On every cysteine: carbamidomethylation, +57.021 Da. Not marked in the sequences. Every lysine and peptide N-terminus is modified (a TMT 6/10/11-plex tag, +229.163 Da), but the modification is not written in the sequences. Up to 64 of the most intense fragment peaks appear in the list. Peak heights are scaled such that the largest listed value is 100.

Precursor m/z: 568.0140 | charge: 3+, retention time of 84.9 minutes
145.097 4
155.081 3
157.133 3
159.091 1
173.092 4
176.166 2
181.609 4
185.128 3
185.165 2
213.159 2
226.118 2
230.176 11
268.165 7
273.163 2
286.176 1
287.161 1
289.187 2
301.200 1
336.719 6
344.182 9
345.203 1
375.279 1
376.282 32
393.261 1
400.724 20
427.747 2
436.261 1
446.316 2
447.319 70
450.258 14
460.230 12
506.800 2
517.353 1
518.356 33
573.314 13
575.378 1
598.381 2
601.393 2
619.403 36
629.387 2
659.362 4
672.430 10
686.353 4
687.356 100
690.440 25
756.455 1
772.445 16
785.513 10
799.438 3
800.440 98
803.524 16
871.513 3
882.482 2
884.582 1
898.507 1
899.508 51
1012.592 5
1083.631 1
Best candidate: DDLNLVLATAAK, very strong
Modifications: only the fixed ones; Chemical formula: C70[13C]8H134N16[15N]2O23; Monoisotopic mass: 1701.0078 Da; Intensity explained: 86%; Bonds covered: 11 of 11; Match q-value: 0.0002; From protein: Aspartate carbamoyltransferase catalytic subunit (pyrB, P0A788); Taxon: Escherichia coli; Precursor neutral mass: 1701.020 Da
Fragment annotation: [(145.10, "internal AT-CO"), (155.08, "internal AT-H2O"), (157.13, "internal LA-CO"), (173.09, "internal AT"), (185.13, "internal LA"), (185.17, "internal LV-CO"), (213.16, "internal LV"), (268.17, "internal LAT-H2O"), (286.18, "internal LAT"), (301.20, "y4-H2O++"), (336.72, "y5-H2O++"), (345.20, "b1"), (376.28, "y1"), (393.26, "y6-H2O++"), (447.32, "y2"), (460.23, "b2"), (518.36, "y3"), (573.31, "b3"), (601.39, "y4-H2O"), (619.40, "y4"), (659.36, "a4"), (672.43, "y5-H2O"), (687.36, "b4"), (690.44, "y5"), (772.45, "a5"), (785.51, "y6-H2O"), (800.44, "b5"), (803.52, "y6"), (871.51, "a6"), (882.48, "b6-NH3"), (884.58, "y7-H2O"), (899.51, "b6"), (1012.59, "b7"), (1083.63, "b8")]

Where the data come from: The sample was obtained from Escherichia coli. Experimental condition: strain: DH5-alpha; material: cell lysate digest; medium: LB broth. Digested with trypsin. The fragmentation method was HCD, and the measurements were made on Orbitrap Fusion.